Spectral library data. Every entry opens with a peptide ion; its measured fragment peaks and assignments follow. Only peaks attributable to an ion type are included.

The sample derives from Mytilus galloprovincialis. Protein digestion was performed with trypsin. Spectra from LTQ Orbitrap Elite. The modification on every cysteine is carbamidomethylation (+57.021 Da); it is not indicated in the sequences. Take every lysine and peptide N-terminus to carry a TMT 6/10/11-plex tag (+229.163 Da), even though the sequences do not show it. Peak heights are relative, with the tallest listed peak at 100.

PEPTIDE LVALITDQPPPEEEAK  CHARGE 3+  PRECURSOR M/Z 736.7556
101.071   15 immonium Q
230.170   56 cleaved tag
343.256   17 b_1
376.276   40 y_1
442.324   27 b_2
447.313   15 y_2
513.361   50 b_3
576.354   22 y_3
626.446   100 b_4
705.403   15 y_4
739.530   73 b_5
931.495   80 y_6
955.599   38 b_7
1028.547   66 y_7
1083.659   22 b_8
Match probability: 99%